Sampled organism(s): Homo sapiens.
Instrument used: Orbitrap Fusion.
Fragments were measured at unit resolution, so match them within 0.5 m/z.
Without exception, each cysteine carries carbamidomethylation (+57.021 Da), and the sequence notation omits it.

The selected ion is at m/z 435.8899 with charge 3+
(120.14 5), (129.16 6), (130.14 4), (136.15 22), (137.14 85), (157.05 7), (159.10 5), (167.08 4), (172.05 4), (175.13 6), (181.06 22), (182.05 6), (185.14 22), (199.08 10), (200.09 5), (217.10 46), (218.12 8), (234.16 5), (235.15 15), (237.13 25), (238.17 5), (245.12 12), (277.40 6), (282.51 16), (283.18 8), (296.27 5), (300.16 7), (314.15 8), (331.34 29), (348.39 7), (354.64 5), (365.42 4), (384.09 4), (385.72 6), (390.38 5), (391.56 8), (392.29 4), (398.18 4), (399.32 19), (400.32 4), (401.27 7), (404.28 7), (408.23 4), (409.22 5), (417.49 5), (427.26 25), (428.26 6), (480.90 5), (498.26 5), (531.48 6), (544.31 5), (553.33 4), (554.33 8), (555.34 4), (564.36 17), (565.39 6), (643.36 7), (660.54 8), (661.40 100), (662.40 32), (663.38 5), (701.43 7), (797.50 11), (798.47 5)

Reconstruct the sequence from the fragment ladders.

The precursor at m/z 435.8899 with charge 3+ has a neutral mass of 1304.648 Da.

y-ion ladder, read starting at the C-terminus, from H2O plus a proton (19.018):
y? 185.14: +166.12 = residues not identified by this step
y? 314.15: +129.01 = E
y? 427.26: +113.11 = L/I
y? 564.36: +137.10 = H
y? 661.40: +97.04 = P
y? 797.50: +136.10 = residues not identified by this step
Final y -> MH+: 508.16 = residues not identified by this step

Putting the steps together: <gap 508.16><gap 136.10>PHLE<gap 166.12>. This is not a full sequence. Leu and Ile weigh the same, so both are written L.

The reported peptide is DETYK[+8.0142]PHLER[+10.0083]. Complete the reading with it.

508.16: DETY, 508.181 by calculation
136.10: K[+8.0142], 136.109 by calculation
166.12: R[+10.0083], 166.109 by calculation
The whole peptide comes to 1304.648 Da, against 1304.648 measured.

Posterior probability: 99%
Assignments: [(136.15, "imm Y"), (185.14, "y(1)"), (217.10, "a(2)"), (245.12, "b(2)"), (314.15, "y(2)"), (331.34, "y(5)²⁺"), (399.32, "y(6)²⁺"), (409.22, "y(3)-H2O"), (427.26, "y(3)"), (428.26, "y(3) 13C"), (480.90, "y(7)²⁺"), (531.48, "y(8)²⁺"), (564.36, "y(4)"), (565.39, "y(4) 13C"), (661.40, "y(5)"), (662.40, "y(5) 13C"), (797.50, "y(6)"), (798.47, "y(6) 13C")]